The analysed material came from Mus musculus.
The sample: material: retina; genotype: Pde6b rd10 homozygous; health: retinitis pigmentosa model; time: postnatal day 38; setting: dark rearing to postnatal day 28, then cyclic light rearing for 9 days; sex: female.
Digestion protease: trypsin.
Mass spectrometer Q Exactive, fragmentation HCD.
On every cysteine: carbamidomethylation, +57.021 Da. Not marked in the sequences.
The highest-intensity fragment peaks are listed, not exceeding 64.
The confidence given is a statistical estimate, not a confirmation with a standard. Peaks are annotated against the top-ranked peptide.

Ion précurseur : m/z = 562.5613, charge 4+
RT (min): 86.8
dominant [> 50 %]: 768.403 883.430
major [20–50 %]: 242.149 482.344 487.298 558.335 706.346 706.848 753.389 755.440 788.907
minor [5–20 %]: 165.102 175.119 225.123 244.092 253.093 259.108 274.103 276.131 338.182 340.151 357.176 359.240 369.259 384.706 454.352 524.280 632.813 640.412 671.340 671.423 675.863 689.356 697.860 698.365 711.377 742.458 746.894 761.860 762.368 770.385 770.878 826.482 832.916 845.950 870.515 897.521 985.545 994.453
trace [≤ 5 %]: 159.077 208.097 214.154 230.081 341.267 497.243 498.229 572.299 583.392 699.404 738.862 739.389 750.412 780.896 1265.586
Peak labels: 175.12 y1+ +R, 359.24 y3+ +AI, 487.30 y4+ +Q, 558.34 y5+ +A, 671.42 y6+ +L, 742.46 y7+ +A, 870.52 y8+ +Q, 985.55 y9+ +D, 675.86 y12++ +LDH, 711.38 y13++ +A, 746.89 y14++ +A, 832.92 y16++ +GD, 369.26 b3+ +RIV, 482.34 b4+ +I, 583.39 b5+ +T, 640.41 b6+ +G, 755.44 b7+ +D, 826.48 b8+ +A, 897.52 b9+ +A, 689.36 b13++, 753.39 b14++ +Q, 788.91 b15++ +A, 341.27 a3+, 454.35 a4+, 159.08 int. TG, 244.09 int. DQ, 253.09 int. DH, 274.10 int. TGD
Suggested sequence: RIVITGDAALDHDQALAQAIR
How sure: 0.99
PTMs: none
Chemical formula: C96H163N31O31
Error: +1.3 ppm
Explained intensity: 42%
Bond coverage: 15 of 20
From protein: Band 4.1-like protein 2 (Epb41l2, O70318)
Protein positions: 940-960
Measured neutral mass: 2246.216 Da
Likely co-fragmented peptide: LQDPFSVYR, charge 2, m/z 562.79; its peaks: 242.15 b2+, 338.18 y2+, 357.18 b3+, 524.28 y4+, 768.40 y6+, 883.43 y7+